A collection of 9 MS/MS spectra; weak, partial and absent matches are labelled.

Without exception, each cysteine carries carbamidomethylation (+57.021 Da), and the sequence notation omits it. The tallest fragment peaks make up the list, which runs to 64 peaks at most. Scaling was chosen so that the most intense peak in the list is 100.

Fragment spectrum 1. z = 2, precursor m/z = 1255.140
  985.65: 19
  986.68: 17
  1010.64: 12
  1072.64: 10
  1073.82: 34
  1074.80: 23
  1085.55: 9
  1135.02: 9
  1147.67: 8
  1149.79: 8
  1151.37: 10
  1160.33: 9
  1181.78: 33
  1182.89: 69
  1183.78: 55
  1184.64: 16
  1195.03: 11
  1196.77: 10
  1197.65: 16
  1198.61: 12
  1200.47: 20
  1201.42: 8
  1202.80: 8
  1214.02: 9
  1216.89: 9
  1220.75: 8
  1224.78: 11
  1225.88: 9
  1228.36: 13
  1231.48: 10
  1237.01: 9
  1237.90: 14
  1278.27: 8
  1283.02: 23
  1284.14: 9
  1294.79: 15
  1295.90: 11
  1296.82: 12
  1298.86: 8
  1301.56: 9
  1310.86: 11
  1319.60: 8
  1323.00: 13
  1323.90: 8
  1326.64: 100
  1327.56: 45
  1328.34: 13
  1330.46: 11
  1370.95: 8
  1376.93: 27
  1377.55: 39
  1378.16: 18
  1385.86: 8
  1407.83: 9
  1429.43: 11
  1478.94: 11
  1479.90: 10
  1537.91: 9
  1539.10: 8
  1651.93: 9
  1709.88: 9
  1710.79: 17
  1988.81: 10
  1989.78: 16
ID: QSYMSFIDEILPVPIVHGYGSR at M+1 0.60
Marked peaks: 985.65 = y9 | 1181.78 = y11 | 1197.65 = b10-NH3 | 1198.61 = b10-NH3 iso1 | 1294.79 = y12 | 1295.90 = y12 iso1 | 1407.83 = y13 | 1651.93 = y15

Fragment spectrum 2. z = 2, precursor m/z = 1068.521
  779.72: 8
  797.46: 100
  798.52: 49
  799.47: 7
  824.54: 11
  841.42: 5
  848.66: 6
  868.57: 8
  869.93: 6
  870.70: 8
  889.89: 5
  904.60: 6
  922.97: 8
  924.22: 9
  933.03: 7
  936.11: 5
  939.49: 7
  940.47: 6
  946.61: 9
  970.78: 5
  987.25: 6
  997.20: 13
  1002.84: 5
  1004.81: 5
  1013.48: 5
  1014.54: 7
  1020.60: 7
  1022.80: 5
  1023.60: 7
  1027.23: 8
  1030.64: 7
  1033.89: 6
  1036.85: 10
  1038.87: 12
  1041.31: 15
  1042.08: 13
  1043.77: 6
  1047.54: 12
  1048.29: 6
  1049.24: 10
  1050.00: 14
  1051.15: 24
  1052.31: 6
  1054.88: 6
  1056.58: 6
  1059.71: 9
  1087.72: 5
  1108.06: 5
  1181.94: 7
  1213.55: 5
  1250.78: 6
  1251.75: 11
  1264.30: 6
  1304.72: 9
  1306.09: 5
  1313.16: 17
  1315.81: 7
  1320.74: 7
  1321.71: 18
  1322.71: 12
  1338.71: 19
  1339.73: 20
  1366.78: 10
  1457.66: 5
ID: QQAAGQGQGQQNAAPPAAASGAR at M+1 0.85
Marked peaks: 797.46 = y9 | 798.52 = y9 iso1 | 868.57 = y10 | 939.49 = y11 | 940.47 = y11 iso1 | 1320.74 = b14-H2O | 1321.71 = b14-NH3 | 1322.71 = b14-NH3 iso1 | 1338.71 = b14 | 1366.78 = y15

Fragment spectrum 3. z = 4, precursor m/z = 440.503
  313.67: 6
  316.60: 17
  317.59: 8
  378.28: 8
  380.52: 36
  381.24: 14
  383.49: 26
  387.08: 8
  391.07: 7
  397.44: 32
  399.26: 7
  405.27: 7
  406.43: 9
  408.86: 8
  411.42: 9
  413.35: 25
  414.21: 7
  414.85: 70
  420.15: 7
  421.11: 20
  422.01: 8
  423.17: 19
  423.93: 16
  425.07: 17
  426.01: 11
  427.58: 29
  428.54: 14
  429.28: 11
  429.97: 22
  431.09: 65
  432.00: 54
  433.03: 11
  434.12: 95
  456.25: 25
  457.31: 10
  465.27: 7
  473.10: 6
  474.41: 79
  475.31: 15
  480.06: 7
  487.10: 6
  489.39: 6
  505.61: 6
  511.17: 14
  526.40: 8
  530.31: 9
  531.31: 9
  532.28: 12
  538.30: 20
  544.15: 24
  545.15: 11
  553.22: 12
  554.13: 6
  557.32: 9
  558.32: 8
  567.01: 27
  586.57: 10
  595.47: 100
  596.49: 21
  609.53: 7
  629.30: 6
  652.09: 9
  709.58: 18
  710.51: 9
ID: KVLDLGGQPHKAHVMK at M+1 0.98
Marked peaks: 313.67 = b6²⁺ | 397.44 = y11³⁺ or b8-H2O²⁺ | 406.43 = b8²⁺ | 456.25 = b4 | 457.31 = b4 iso1 | 474.41 = y8²⁺ | 567.01 = y10²⁺ | 595.47 = y11²⁺ | 652.09 = y12²⁺ | 709.58 = y13²⁺

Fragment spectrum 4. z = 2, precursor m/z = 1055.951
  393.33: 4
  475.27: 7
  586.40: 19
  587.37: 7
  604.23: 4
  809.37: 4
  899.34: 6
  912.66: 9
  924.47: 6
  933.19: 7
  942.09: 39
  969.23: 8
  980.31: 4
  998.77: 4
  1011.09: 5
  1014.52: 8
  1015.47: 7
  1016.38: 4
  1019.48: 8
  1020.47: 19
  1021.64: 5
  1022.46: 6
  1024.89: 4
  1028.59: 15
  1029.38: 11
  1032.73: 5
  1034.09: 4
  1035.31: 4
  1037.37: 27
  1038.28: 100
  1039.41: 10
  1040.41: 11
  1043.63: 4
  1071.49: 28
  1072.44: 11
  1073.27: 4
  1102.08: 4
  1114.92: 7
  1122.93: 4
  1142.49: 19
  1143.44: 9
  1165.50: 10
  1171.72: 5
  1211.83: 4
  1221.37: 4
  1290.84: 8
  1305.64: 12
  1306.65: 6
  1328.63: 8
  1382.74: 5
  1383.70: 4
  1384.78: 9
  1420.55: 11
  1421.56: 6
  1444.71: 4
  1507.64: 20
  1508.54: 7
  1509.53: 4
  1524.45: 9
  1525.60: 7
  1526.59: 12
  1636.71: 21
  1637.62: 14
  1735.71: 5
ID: N[+0.9840]M[+15.9949]LVESDYAGDDYDLFAR 0.95
Marked peaks: 393.33 = y3 | 475.27 = b4 | 586.40 = b5-H2O | 604.23 = b5 | 899.34 = y7 | 1014.52 = y8 | 1015.47 = y8 iso1 | 1022.46 = b9-H2O | 1040.41 = b9 | 1071.49 = y9 | 1072.44 = y9 iso1 | 1142.49 = y10 | 1143.44 = y10 iso1 | 1305.64 = y11 | 1306.65 = y11 iso1 | 1420.55 = y12 | 1421.56 = y12 iso1 | 1507.64 = y13 | 1508.54 = y13 iso1 | 1636.71 = y14 | 1637.62 = y14 iso1 | 1735.71 = y15

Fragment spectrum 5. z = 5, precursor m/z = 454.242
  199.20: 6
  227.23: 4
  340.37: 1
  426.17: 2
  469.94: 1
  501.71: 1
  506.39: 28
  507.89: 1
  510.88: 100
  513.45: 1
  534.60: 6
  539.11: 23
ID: LLYDKLDELHGIFAHTSHR at M+2 0.60
Marked peaks: 199.20 = a2 | 227.23 = b2 | 426.17 = y11³⁺ | 539.11 = y14-H2O³⁺

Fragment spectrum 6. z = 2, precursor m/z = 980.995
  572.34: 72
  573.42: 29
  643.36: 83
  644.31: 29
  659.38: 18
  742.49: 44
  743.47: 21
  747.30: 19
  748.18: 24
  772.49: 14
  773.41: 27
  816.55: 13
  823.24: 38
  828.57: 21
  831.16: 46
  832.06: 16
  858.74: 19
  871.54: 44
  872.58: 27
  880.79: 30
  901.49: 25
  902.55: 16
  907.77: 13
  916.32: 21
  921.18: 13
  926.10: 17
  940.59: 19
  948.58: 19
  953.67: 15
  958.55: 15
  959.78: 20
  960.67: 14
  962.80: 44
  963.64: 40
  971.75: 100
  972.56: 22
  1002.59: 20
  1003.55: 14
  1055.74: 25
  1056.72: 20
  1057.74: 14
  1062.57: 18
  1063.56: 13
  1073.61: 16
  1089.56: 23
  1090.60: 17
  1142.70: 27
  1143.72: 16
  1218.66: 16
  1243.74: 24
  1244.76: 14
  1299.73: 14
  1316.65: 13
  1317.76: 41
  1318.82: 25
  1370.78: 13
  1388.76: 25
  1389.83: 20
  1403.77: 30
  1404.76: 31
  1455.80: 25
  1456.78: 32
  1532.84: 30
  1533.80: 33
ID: EAVKECTSALEVAPNSVR at M+1 0.99
Marked peaks: 572.34 = y5 | 573.42 = y5 iso1 | 643.36 = y6 | 644.31 = y6 iso1 | 742.49 = y7 | 743.47 = y7 iso1 | 831.16 = y15²⁺ | 871.54 = y8 | 872.58 = y8 iso1 | 880.79 = y16²⁺ | 916.32 = y17²⁺ | 958.55 = b9-H2O | 971.75 = prec-H2O²⁺ | 1055.74 = y10 | 1056.72 = y10 iso1 | 1089.56 = b10 | 1090.60 = b10 iso1 | 1142.70 = y11 | 1143.72 = y11 iso1 | 1218.66 = b11 | 1243.74 = y12 | 1244.76 = y12 iso1 | 1299.73 = b12-H2O | 1317.76 = b12 | 1318.82 = b12 iso1 | 1370.78 = b13-H2O | 1388.76 = b13 | 1389.83 = b13 iso1 | 1403.77 = y13 | 1404.76 = y13 iso1 | 1532.84 = y14 | 1533.80 = y14 iso1

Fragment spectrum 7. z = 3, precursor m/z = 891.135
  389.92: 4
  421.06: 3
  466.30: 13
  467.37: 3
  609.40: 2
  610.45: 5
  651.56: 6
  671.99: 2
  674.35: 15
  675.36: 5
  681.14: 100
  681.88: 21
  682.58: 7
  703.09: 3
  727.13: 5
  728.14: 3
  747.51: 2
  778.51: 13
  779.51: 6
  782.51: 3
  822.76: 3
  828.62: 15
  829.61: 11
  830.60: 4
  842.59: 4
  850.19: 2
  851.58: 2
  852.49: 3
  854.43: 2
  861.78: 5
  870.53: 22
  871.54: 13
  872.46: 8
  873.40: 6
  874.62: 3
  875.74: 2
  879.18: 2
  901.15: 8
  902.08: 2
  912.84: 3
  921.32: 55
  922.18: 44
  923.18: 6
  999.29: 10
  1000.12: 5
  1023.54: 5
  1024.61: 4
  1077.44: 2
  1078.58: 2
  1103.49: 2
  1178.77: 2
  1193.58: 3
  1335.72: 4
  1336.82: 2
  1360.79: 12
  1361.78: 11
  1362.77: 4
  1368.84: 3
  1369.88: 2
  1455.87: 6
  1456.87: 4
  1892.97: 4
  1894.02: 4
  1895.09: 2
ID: RLTTSDPVPPLTQANEGDPSKPPPR at M+1 0.90
Marked peaks: 389.92 = y7²⁺ | 466.30 = y4 | 467.37 = y4 iso1 | 674.35 = b6 | 675.36 = b6 iso1 | 747.51 = y14²⁺ | 778.51 = y7 | 779.51 = y7 iso1 | 870.53 = b8 | 871.54 = b8 iso1 | 901.15 = y17²⁺ | 999.29 = y19²⁺ | 1193.58 = y11 | 1892.97 = b18 | 1894.02 = b18 iso1

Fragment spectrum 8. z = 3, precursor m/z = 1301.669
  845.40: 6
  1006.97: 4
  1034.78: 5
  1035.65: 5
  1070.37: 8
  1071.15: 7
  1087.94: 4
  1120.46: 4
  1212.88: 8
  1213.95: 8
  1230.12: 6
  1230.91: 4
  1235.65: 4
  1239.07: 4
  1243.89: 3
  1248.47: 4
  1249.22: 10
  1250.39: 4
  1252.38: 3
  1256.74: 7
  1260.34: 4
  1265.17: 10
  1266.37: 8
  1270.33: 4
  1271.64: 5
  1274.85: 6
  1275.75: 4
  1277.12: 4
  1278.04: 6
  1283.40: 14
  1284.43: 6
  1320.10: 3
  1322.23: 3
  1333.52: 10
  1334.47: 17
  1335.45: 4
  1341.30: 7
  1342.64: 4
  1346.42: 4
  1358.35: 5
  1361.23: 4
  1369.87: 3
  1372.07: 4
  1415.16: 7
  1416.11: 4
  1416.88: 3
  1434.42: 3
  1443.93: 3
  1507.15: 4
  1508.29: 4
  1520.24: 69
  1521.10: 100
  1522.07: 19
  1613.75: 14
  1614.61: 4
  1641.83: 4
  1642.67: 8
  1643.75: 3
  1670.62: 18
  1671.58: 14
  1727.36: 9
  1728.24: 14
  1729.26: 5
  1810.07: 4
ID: VNAYNGGWPLYGLAWVAGAVRDEAGGPATGLLAVTGAER at M+3 0.75; or VNAYN[+0.9840]GGWPLYGLAWVAGAVRDEAGGPATGLLAVTGAER at M+2 0.05
Marked peaks for the first candidate: 845.40 = b8-NH3 | 1034.78 = y22²⁺ | 1212.88 = y25²⁺ | 1235.65 = b11 | 1333.52 = y28²⁺ | 1369.87 = y15 | 1520.24 = y31²⁺ | 1727.36 = y35²⁺

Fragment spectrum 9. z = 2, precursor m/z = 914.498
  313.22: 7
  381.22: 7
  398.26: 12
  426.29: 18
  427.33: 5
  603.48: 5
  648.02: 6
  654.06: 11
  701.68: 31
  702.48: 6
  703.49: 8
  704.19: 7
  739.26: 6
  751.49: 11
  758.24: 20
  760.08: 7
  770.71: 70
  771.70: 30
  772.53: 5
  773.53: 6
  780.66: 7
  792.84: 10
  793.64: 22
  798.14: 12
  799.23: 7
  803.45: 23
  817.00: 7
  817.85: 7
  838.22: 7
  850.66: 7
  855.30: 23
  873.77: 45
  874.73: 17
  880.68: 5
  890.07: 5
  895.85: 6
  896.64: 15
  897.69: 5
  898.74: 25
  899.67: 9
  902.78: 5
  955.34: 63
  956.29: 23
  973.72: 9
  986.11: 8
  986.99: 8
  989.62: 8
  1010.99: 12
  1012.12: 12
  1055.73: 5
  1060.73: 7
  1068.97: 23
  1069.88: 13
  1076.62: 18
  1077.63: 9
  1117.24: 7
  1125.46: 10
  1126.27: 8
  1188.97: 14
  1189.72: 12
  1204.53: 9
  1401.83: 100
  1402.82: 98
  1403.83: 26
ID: GLAALPDLSDTGLLNSAAK at M+1 0.99
Marked peaks: 313.22 = b4 | 398.26 = a5 | 426.29 = b5 | 427.33 = b5 iso1 | 603.48 = y6 | 701.68 = y14²⁺ | 751.49 = b8 | 758.24 = y15²⁺ | 773.53 = y8 | 793.64 = y16²⁺ | 989.62 = y10 | 1076.62 = y11 | 1077.63 = y11 iso1 | 1189.72 = y12 | 1401.83 = y14 | 1402.82 = y14 iso1

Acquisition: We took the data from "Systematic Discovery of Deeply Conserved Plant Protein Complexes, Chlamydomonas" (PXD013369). The sample derives from Chlamydomonas reinhardtii. Proteins were cut into peptides with trypsin. Fragments were measured at unit resolution, so match them within 0.5 m/z.